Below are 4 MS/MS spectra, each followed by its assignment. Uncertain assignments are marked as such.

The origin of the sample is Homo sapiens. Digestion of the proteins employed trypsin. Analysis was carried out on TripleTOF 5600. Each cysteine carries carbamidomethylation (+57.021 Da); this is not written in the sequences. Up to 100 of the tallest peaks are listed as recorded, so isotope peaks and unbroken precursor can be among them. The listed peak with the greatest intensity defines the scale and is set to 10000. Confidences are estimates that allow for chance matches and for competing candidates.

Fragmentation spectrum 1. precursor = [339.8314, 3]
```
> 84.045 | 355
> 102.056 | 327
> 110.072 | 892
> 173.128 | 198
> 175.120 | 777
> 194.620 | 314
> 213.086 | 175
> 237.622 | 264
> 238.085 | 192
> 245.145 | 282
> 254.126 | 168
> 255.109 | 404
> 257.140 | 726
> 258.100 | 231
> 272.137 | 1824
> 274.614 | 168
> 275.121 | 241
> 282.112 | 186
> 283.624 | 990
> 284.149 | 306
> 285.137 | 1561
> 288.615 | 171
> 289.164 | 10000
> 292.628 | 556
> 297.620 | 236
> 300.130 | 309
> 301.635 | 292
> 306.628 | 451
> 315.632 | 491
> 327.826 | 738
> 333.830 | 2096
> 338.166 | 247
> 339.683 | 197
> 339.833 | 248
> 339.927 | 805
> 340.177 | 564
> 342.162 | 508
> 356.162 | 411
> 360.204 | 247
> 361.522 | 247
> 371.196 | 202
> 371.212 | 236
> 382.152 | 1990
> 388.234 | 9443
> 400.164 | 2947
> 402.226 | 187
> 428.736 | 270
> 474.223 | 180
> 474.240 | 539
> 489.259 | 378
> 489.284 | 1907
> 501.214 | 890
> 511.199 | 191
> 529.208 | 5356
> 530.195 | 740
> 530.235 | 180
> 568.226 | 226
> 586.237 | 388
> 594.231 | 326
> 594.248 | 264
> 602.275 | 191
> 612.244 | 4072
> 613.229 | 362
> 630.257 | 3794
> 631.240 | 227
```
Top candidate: HFDETVNR
Confidence: firm
Alternative assignments: none in contention
Matched peaks:
289.16,y2
388.23,y3
529.21,b4
612.24,b5-H2O
630.26,b5
400.16,b3
333.83,p-H2O+++
382.15,b3-H2O
489.28,y4
272.14,y2-NH3
285.14,b2
110.07,imm. H
501.21,a4
175.12,y1
257.14,a2
315.63,b5++
306.63,b5-H2O++
356.16,b6-H2O++
84.05,imm. E-H2O
102.06,imm. E
194.62,y3++
245.15,y4++
339.83,p+++
371.21,y3-NH3
511.20,b4-H2O

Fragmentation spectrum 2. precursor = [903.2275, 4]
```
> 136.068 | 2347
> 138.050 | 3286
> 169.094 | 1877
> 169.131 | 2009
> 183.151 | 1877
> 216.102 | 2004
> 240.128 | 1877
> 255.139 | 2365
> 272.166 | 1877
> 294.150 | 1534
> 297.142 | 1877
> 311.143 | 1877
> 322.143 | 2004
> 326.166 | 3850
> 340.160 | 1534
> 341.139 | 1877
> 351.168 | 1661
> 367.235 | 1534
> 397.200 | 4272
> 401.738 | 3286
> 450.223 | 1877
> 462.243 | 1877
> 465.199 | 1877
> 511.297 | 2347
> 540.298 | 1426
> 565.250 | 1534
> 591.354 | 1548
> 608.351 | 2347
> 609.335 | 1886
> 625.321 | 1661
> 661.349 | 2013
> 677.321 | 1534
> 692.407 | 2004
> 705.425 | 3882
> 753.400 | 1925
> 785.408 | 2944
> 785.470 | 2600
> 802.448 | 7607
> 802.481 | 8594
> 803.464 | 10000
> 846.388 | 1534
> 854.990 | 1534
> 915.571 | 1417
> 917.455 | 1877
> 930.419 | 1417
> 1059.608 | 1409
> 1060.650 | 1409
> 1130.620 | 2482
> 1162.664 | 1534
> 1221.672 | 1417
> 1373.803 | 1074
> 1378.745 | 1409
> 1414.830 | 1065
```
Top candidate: AEVTGYFPLGTWYDLQTVPVEALGSLPPPPAAPR
Confidence: tentative
Alternative assignments: none in contention
Matched peaks:
802.45,y8
401.74,y8++
511.30,y5
608.35,y6
1059.61,y11

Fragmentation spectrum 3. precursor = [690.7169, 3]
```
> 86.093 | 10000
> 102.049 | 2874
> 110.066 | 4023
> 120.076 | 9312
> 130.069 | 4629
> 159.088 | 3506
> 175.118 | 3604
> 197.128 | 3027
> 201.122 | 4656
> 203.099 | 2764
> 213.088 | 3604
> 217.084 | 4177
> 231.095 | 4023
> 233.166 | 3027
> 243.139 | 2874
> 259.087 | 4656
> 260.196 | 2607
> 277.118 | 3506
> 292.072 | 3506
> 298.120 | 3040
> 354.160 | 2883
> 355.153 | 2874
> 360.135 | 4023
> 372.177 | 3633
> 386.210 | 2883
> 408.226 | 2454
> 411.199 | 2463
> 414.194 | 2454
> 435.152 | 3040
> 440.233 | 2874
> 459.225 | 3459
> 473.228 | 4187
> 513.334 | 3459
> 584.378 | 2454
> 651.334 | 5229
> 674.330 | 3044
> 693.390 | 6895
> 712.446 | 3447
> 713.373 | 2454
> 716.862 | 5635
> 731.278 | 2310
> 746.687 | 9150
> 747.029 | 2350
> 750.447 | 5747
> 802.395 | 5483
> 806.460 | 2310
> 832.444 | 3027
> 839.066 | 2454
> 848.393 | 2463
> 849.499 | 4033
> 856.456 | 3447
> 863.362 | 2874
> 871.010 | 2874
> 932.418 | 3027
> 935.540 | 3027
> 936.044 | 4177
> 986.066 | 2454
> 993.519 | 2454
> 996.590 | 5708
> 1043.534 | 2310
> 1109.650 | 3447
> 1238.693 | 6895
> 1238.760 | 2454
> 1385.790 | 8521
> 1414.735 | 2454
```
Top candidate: VTEELLFELFHQAGPVIK
Confidence: firm
Alternative assignments: none in contention
Matched peaks:
693.39,y12++
1238.69,y11
201.12,b2
849.50,y8
513.33,y5
712.45,y7
856.46,b15++
1109.65,y10
832.44,b7
260.20,y2
584.38,y6
806.46,y14++

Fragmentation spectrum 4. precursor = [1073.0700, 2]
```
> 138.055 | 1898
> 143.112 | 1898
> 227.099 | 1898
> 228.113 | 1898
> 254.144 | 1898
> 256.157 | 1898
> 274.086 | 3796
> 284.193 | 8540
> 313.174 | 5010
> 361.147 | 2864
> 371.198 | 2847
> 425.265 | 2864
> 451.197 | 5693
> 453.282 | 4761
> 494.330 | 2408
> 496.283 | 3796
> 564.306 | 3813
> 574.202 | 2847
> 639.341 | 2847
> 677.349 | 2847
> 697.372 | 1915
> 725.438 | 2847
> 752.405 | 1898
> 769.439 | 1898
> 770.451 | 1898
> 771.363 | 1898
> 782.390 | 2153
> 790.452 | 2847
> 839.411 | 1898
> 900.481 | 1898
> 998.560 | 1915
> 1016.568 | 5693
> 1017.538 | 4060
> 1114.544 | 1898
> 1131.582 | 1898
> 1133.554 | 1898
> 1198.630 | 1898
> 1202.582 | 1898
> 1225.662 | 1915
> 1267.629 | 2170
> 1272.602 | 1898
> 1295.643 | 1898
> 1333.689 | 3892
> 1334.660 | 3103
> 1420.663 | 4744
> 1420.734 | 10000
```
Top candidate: GILAIAWSMADPELLLSCGK
Confidence: good
Alternative assignments: none in contention
Matched peaks:
284.19,b3
451.20,y4
1016.57,y9
1420.66,y13
725.44,b7
790.45,y7
839.41,y15++
1114.54,y10-NH3
1131.58,y10